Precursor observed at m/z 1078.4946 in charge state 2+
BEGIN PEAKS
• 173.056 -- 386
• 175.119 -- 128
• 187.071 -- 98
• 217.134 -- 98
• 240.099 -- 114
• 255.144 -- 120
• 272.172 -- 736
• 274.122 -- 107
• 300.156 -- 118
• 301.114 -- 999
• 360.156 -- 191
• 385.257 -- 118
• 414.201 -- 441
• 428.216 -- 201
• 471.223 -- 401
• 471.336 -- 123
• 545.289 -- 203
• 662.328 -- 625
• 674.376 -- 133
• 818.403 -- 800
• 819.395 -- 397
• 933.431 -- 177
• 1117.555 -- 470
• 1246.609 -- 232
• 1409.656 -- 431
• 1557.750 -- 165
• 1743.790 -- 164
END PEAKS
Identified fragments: 175.119 (y_1 +R), 272.172 (y_2 +P), 385.257 (y_3 +I), 545.289 (y_4 +C[Carbamidomethyl]), 818.403 (y_6 +C[Carbamidomethyl]L), 933.431 (y_7 +D), 1117.555 (y_9 +AL), 1246.609 (y_10 +E), 1409.656 (y_11 +Y), 173.056 (b_1 +[Carbamyl]-E), 301.114 (b_2 +Q), 414.201 (b_3 +L), 471.223 (b_4 +G), 255.144 (y_2-NH3), 187.071 (int(GE)), 274.122 (int(C[Carbamidomethyl]L)), 300.156 (int(LGE)), 428.216 (int(QLGE))
Candidate: [Carbamyl]-EQLGEFYEALDC[Carbamidomethyl]LC[Carbamidomethyl]IPR
Confidence: fairly high, 90%
Modified residues: carbamylation on the N-terminus, carbamidomethylation on C12 and carbamidomethylation on C14
Formula: C93H142N24O31S2
Error: +1.5 ppm
Bond coverage: 13 of 16
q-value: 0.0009
From protein: Alpha-1-acid glycoprotein 2 (ORM2, P19652)
Measured neutral mass: 2154.975 Da

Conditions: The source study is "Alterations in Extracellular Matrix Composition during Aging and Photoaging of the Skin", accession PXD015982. Sample origin: Homo sapiens. Experimental condition: material: skin, inner arm (sun-protected); extract: cellular fraction (NaCl/CHAPS). Enzymatic digestion was performed using trypsin. Measured on LTQ Orbitrap Velos.